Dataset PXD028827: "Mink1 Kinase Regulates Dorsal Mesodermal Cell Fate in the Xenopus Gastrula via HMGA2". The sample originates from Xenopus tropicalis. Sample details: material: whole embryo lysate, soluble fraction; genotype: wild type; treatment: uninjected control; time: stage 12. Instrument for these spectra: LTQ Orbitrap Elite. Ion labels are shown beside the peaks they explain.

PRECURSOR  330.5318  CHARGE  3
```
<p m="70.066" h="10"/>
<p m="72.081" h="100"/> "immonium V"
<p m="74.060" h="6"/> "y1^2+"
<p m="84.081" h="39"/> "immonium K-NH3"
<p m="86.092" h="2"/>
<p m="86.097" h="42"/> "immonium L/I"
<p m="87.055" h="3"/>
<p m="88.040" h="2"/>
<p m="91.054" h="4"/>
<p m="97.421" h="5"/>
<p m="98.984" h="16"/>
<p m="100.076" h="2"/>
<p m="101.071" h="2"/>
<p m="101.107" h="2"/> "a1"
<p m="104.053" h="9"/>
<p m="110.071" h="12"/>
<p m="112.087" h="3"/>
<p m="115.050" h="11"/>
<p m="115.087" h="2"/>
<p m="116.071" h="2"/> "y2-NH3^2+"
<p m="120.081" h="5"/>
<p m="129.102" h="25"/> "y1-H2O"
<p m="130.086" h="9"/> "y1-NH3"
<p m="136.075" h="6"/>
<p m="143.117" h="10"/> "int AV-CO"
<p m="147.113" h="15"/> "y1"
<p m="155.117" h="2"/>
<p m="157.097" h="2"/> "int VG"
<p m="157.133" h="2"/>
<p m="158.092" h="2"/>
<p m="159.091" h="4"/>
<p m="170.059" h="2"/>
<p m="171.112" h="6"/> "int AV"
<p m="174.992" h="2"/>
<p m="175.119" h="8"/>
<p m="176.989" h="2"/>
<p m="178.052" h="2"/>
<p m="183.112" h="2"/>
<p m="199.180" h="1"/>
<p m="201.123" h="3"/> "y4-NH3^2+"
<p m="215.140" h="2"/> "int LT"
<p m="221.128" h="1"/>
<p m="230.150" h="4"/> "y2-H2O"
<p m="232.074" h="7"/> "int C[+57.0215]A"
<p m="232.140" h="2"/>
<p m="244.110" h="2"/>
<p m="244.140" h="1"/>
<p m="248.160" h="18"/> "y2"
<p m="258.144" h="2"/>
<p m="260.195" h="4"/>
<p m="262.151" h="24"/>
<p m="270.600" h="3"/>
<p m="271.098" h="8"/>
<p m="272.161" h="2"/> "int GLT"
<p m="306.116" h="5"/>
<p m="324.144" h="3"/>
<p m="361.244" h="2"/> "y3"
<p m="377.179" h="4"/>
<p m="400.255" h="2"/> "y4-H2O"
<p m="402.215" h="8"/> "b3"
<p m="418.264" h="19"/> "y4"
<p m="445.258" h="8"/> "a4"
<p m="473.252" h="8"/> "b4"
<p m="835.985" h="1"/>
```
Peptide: KIC[+57.0215]AVGLTK [99%]
Elemental formula: C43H80N12O12S
Intensity explained: 66%
Measured neutral mass: 988.574 Da